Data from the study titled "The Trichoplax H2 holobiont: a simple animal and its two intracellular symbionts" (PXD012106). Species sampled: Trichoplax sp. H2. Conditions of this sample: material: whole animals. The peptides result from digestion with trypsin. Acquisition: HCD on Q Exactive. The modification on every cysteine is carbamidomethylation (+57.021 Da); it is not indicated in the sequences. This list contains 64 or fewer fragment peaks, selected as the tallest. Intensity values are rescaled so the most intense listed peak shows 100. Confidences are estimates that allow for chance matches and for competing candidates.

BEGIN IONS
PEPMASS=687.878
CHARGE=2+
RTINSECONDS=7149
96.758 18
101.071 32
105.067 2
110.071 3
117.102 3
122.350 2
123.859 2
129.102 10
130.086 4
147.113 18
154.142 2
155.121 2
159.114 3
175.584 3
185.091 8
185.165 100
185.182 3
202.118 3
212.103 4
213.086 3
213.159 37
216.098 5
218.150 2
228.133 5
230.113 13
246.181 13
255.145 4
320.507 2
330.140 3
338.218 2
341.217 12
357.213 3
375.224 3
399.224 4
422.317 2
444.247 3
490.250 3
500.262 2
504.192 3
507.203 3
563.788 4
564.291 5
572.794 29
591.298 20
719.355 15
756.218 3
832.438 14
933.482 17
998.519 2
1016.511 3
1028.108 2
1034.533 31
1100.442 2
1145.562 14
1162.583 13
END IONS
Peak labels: 185.165 a2 | 213.159 b2 | 101.071 Imm-Q | 1034.533 y9 | 572.794 y10-H2O 2+ | 591.298 y5 | 147.113 y1 | 933.482 y8 | 719.355 y6 | 1145.562 y10-NH3 | 832.438 y7 | 1162.583 y10 | 230.113 internal-QT | 246.181 y2 | 341.217 b3 | 129.102 y1-H2O | 228.133 internal-VQ | 212.103 internal-QT-H2O | 130.086 y1-NH3 | 490.250 y4 | 357.213 y3-H2O | 375.224 y3 | 444.247 internal-QTTL | 202.118 internal-QT-CO
Peptide: LVQTTLQTDEVK 0.99
Mods: none
Explained intensity: 79%
Precursor neutral mass: 1373.741 Da
Order not fixed by the main ion series: L1-V2